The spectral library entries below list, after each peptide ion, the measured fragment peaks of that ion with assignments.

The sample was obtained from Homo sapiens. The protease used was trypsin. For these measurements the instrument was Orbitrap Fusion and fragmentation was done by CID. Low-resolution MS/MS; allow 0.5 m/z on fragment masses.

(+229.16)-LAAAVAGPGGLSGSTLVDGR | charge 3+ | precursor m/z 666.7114
picco 232.45 int. 68
picco 347.21 int. 135 <y3>
picco 376.30 int. 65
picco 377.34 int. 50
picco 392.43 int. 46
picco 398.26 int. 71
picco 415.32 int. 76
picco 428.32 int. 50
picco 440.89 int. 49
picco 446.33 int. 210 <y9 2+ or y4>
picco 447.37 int. 51
picco 457.83 int. 67
picco 469.53 int. 160
picco 471.86 int. 211
picco 487.96 int. 68
picco 496.69 int. 124
picco 497.34 int. 68
picco 497.98 int. 451 <b10 2+>
picco 505.02 int. 54
picco 526.87 int. 49
picco 540.38 int. 56
picco 548.94 int. 111
picco 554.47 int. 514 <b11 2+>
picco 556.48 int. 61
picco 559.27 int. 101 <y5>
picco 560.77 int. 327
picco 570.39 int. 98
picco 572.54 int. 68
picco 584.55 int. 250
picco 587.49 int. 44
picco 588.92 int. 139 <b12-H2O 2+>
picco 593.90 int. 687
picco 597.99 int. 508 <b12 2+>
picco 599.38 int. 89 <y13-H2O 2+>
picco 600.35 int. 91
picco 601.35 int. 59
picco 606.30 int. 43
picco 608.38 int. 243 <y13 2+>
picco 610.11 int. 999
picco 611.63 int. 83
picco 617.82 int. 285
picco 627.47 int. 182
picco 631.62 int. 225
picco 633.37 int. 128
picco 634.40 int. 41
picco 635.51 int. 51
picco 636.97 int. 170 <y14 2+>
picco 639.23 int. 47
picco 640.15 int. 47
picco 640.91 int. 60
picco 643.58 int. 66
picco 645.26 int. 298
picco 646.32 int. 168
picco 648.87 int. 128
picco 650.95 int. 149
picco 652.06 int. 86
picco 653.35 int. 56
picco 655.07 int. 797 <b5>
picco 656.54 int. 48
picco 657.69 int. 159
picco 660.47 int. 83
picco 699.36 int. 160
picco 702.58 int. 58
picco 711.54 int. 163 <b15-H2O 2+>
picco 722.31 int. 168 <y16 2+>
picco 723.46 int. 72
picco 726.63 int. 245
picco 732.74 int. 56
picco 747.25 int. 120 <y7>
picco 759.39 int. 53
picco 767.66 int. 208
picco 768.36 int. 392
picco 777.01 int. 159 <b16 2+>
picco 783.35 int. 234 <b7>
picco 784.62 int. 113
picco 786.17 int. 60
picco 804.22 int. 340 <y8>
picco 805.38 int. 103 <y8 13C>
picco 812.56 int. 530
picco 814.41 int. 42
picco 826.63 int. 519 <b17 2+>
picco 829.53 int. 46
picco 855.32 int. 230
picco 856.38 int. 109
picco 861.35 int. 42
picco 871.77 int. 253
picco 873.13 int. 52
picco 883.95 int. 59 <b18 2+>
picco 891.31 int. 198 <y9>
picco 892.32 int. 48 <y9 13C>
picco 912.00 int. 42
picco 942.39 int. 74
picco 974.47 int. 46
picco 994.29 int. 45
picco 1089.26 int. 57
picco 1119.25 int. 44
picco 1120.40 int. 43
picco 1174.38 int. 88
picco 1175.38 int. 65
picco 1186.37 int. 51
Assignment confidence: 99%

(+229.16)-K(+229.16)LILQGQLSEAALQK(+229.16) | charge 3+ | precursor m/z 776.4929
picco 376.33 int. 494 <y1>
picco 377.26 int. 174 <y1 13C>
picco 477.40 int. 344
picco 478.39 int. 217
picco 479.33 int. 110
picco 487.39 int. 109
picco 489.44 int. 96
picco 504.47 int. 420 <y2>
picco 513.47 int. 207
picco 514.48 int. 191
picco 527.90 int. 171 <b5 2+>
picco 556.46 int. 109
picco 564.92 int. 133
picco 588.39 int. 119
picco 606.41 int. 330
picco 607.41 int. 217
picco 608.48 int. 104
picco 617.43 int. 369 <y3>
picco 620.61 int. 685 <b7 2+>
picco 662.98 int. 130
picco 677.10 int. 952 <b8 2+>
picco 678.74 int. 107
picco 679.69 int. 193
picco 680.89 int. 160
picco 688.43 int. 346 <y4>
picco 689.51 int. 236
picco 690.50 int. 123
picco 693.29 int. 109
picco 694.60 int. 133
picco 700.10 int. 102
picco 704.06 int. 90
picco 707.32 int. 423
picco 708.46 int. 381
picco 709.45 int. 282
picco 710.46 int. 154
picco 711.44 int. 167
picco 712.38 int. 173
picco 713.48 int. 117
picco 718.44 int. 123
picco 720.76 int. 474 <b9 2+>
picco 723.05 int. 166
picco 728.23 int. 106
picco 732.41 int. 107
picco 734.44 int. 450
picco 738.94 int. 116
picco 740.67 int. 795
picco 742.38 int. 120
picco 743.48 int. 153
picco 744.39 int. 242
picco 745.52 int. 288
picco 747.21 int. 196
picco 748.06 int. 124
picco 748.91 int. 128
picco 749.89 int. 361
picco 753.69 int. 999
picco 755.36 int. 386
picco 756.36 int. 187
picco 757.22 int. 97
picco 758.34 int. 224
picco 759.49 int. 251 <y5>
picco 760.39 int. 165
picco 761.23 int. 113
picco 763.10 int. 147
picco 764.35 int. 548
picco 765.53 int. 95
picco 767.59 int. 168
picco 785.14 int. 335 <b10 2+>
picco 796.05 int. 124
picco 806.74 int. 100
picco 809.61 int. 297
picco 810.63 int. 315
picco 813.40 int. 97
picco 815.02 int. 508
picco 816.50 int. 96
picco 820.63 int. 991 <b11 2+>
picco 822.41 int. 132
picco 823.54 int. 89
picco 827.24 int. 157
picco 832.27 int. 108
picco 833.26 int. 167
picco 834.29 int. 162
picco 835.79 int. 150
picco 842.15 int. 109
picco 845.12 int. 132
picco 846.88 int. 99
picco 848.05 int. 125
picco 851.39 int. 185
picco 856.14 int. 963 <b12 2+>
picco 860.93 int. 475
picco 888.32 int. 176
picco 901.30 int. 111
picco 906.73 int. 92
picco 912.72 int. 506 <b13 2+>
picco 916.07 int. 299
picco 926.41 int. 134
picco 967.54 int. 113
picco 975.26 int. 384
picco 976.35 int. 845
picco 1054.31 int. 100
picco 1086.93 int. 96
Assignment confidence: 99%

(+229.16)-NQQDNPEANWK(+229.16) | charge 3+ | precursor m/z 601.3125
picco 227.30 int. 85
picco 230.34 int. 34
picco 298.33 int. 73
picco 330.98 int. 114
picco 335.40 int. 53
picco 337.51 int. 31
picco 338.87 int. 59
picco 339.48 int. 57
picco 340.27 int. 59
picco 366.03 int. 113
picco 369.23 int. 39
picco 373.42 int. 108
picco 374.45 int. 44
picco 375.59 int. 79
picco 376.47 int. 551 <y1>
picco 377.47 int. 71 <y1 13C>
picco 411.16 int. 132
picco 412.41 int. 99
picco 415.40 int. 74
picco 448.44 int. 41
picco 464.02 int. 89 <b6 2+>
picco 469.76 int. 94
picco 472.51 int. 53
picco 473.56 int. 69
picco 478.89 int. 287
picco 482.52 int. 576
picco 487.82 int. 489
picco 505.98 int. 52
picco 510.90 int. 52
picco 514.59 int. 77
picco 520.12 int. 330
picco 524.36 int. 29
picco 527.09 int. 51
picco 528.54 int. 376 <b7 2+>
picco 532.82 int. 59
picco 536.01 int. 132
picco 541.42 int. 43
picco 544.52 int. 60
picco 546.49 int. 36
picco 548.73 int. 34
picco 555.53 int. 189
picco 557.36 int. 33
picco 562.44 int. 374 <y2>
picco 563.94 int. 336 <b8 2+>
picco 569.15 int. 120
picco 571.22 int. 29
picco 573.53 int. 52
picco 574.37 int. 29
picco 575.16 int. 45
picco 576.37 int. 76
picco 577.41 int. 92
picco 578.43 int. 72
picco 580.42 int. 225
picco 584.29 int. 287
picco 586.23 int. 47
picco 589.99 int. 999
picco 592.43 int. 224
picco 612.31 int. 62
picco 613.71 int. 69
picco 621.03 int. 135 <b9 2+>
picco 641.54 int. 50
picco 659.34 int. 46
picco 660.38 int. 36
picco 665.92 int. 31 <y9 2+>
picco 676.42 int. 410 <y3>
picco 677.49 int. 188 <y3 13C>
picco 678.43 int. 76
picco 679.43 int. 36
picco 692.39 int. 47
picco 699.70 int. 51
picco 705.24 int. 84
picco 713.61 int. 464 <b10 2+>
picco 714.26 int. 425
picco 715.30 int. 116
picco 716.30 int. 29
picco 718.74 int. 31
picco 727.83 int. 34
picco 730.33 int. 75
picco 734.08 int. 78
picco 736.29 int. 38
picco 737.34 int. 41
picco 738.52 int. 30
picco 747.38 int. 192 <y4>
picco 748.57 int. 74 <y4 13C>
picco 763.54 int. 99
picco 813.81 int. 43
picco 814.84 int. 30
picco 822.13 int. 32
picco 827.27 int. 36
picco 829.66 int. 921 <b5>
picco 838.19 int. 134
picco 839.23 int. 158
picco 840.31 int. 61
picco 962.17 int. 55
picco 963.15 int. 94
picco 964.42 int. 88
picco 1044.32 int. 32
picco 1055.21 int. 57
picco 1126.22 int. 49
picco 1240.32 int. 30
Assignment confidence: 99%